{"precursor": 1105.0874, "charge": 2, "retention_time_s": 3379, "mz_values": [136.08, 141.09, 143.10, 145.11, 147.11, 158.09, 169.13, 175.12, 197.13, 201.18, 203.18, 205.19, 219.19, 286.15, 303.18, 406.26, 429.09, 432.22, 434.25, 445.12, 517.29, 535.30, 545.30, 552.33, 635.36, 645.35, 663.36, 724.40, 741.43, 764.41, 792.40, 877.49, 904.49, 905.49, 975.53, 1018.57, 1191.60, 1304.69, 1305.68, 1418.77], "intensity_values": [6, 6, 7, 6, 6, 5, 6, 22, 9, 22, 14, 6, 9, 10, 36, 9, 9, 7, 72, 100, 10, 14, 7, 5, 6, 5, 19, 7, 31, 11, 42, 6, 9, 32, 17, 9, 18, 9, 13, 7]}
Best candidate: [iTRAQ8plex]-ETQELLSEAYPVLEQR (99%)
Monoisotopic mass: 2208.1581 Da
Precursor mass error: +1.0 ppm
Matched intensity: 69%
Backbone bonds with an ion: 13 of 15
Protein: Vezatin (Vezt, Q5XI52)
Stretches of unproven order: S7-E8, P11-V12
What each peak is:
* 136.08 = imm. Y
* 158.09 = y1-NH3
* 169.13 = internal PV-CO
* 175.12 = y1
* 197.13 = internal PV
* 286.15 = y2-NH3
* 303.18 = y2
* 406.26 = a1
* 432.22 = y3
* 434.25 = b1
* 517.29 = b2-H2O
* 535.30 = b2
* 545.30 = y4
* 635.36 = a3
* 645.35 = b3-H2O
* 663.36 = b3
* 724.40 = y6-NH3
* 741.43 = y6
* 764.41 = a4
* 792.40 = b4
* 877.49 = a5
* 904.49 = y7
* 905.49 = b5
* 975.53 = y8
* 1018.57 = b6
* 1191.60 = y10
* 1304.69 = y11
* 1305.68 = b9

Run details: The sample originates from Rattus rattus. The sample: material: INS-1E insulinoma cells; strain: INS-1E. Cleavage enzyme: trypsin. The peptide ions were fragmented by HCD; the mass spectrometer was LTQ Orbitrap Velos.